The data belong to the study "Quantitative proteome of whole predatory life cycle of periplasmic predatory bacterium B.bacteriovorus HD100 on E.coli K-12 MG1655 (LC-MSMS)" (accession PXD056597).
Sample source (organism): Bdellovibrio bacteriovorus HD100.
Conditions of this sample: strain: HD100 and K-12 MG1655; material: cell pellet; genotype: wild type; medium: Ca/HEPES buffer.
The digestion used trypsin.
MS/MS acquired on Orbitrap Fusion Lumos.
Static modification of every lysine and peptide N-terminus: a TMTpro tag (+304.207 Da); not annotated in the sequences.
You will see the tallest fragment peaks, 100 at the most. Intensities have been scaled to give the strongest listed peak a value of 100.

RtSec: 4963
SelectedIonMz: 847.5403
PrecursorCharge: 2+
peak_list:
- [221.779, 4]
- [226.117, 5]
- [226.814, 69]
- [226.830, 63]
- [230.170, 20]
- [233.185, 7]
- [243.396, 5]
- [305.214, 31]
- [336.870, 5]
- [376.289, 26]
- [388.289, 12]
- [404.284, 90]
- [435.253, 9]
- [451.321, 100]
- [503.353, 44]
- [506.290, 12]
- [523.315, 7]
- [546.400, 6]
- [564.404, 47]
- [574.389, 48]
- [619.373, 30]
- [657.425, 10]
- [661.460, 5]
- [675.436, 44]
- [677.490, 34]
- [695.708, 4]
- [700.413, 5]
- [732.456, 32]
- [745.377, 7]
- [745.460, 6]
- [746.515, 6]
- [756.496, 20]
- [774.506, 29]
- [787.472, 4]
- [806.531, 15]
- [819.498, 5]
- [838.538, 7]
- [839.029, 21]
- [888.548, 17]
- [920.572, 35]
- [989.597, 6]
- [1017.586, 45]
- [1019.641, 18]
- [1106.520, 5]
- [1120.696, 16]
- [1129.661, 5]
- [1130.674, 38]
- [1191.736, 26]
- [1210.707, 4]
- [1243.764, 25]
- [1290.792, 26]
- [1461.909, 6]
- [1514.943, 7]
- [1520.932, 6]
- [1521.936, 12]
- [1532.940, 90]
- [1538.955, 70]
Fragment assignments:
m/z 451.321: y1
m/z 404.284: b1
m/z 574.389: b3
m/z 564.404: y2
m/z 1017.586: b7
m/z 503.353: b2
m/z 675.436: b4
m/z 1130.674: b8
m/z 920.572: y5
m/z 677.490: y3
m/z 305.214: whole tag
m/z 774.506: b5
m/z 1290.792: y9
m/z 1191.736: y8
m/z 376.289: a1
m/z 1243.764: b9
m/z 839.029: prec-NH3^2+
m/z 756.496: b5-H2O
m/z 1019.641: y6
m/z 888.548: b6
m/z 1120.696: y7
m/z 806.531: y4
m/z 657.425: b4-H2O
m/z 838.538: prec-H2O^2+
m/z 989.597: a7
m/z 746.515: a5
m/z 546.400: a3
Sequence: VVATVNELIK
Confidence: confident
Mods: only the fixed ones
Elemental formula: C65[13C]14H138N14[15N]4O21
Calculated monoisotopic mass: 1693.0635 Da
Cleavages seen: 9 of 9
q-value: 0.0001
Measured neutral mass: 1693.066 Da